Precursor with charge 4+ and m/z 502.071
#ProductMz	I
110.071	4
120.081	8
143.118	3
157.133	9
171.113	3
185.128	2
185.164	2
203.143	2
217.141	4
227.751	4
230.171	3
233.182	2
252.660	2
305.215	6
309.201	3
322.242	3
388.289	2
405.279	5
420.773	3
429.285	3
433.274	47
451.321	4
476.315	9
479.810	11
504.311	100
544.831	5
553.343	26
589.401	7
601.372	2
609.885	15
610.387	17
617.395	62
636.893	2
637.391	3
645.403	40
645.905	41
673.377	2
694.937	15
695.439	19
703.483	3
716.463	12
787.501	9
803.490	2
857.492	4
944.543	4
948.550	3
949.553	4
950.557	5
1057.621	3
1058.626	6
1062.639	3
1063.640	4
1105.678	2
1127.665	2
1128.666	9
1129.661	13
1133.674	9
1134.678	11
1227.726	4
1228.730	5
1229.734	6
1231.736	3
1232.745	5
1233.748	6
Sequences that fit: {"(tmtpro)-QALVAIFTHLRK(tmtpro)": "almost certain, 99%"}
PTMs: a TMTpro tag on the N-terminus and a TMTpro tag on K12
Explained intensity: 78%
Backbone bonds with an ion: 10 of 11
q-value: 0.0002
From protein: Cytoplasmic dynein 1 heavy chain 1 (DYNC1H1, Q14204)
Residues: 355-366
Peak labels:
b2: 504.311
b3: 617.395
b1: 433.274
y8++ isotope: 645.905
y8++: 645.403
y6++: 553.343
y9++ isotope: 695.439
y7++ isotope: 610.387
y7++: 609.885
y9++: 694.937
b4: 716.463
y5++: 479.810
internal AL-CO: 157.133
a2: 476.315
b5: 787.501
immonium F: 120.081
a3: 589.401
tag ion: 305.215
a1: 405.279
y6-NH3++: 544.831
y1: 451.321
immonium H: 110.071
y4-NH3++: 420.773
y4++: 429.285
internal VA-CO: 143.118
y8-NH3++ isotope: 637.391
y3-NH3: 703.483
internal VA: 171.113
internal AL: 185.128
y2+++: 203.143
y7-NH3++: 601.372
y6: 1105.678
y8-NH3++: 636.893

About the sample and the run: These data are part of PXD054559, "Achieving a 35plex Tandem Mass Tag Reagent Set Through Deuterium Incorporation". Sampled organism(s): Homo sapiens. The proteins underwent trypsin digestion. The data were collected using HCD fragmentation.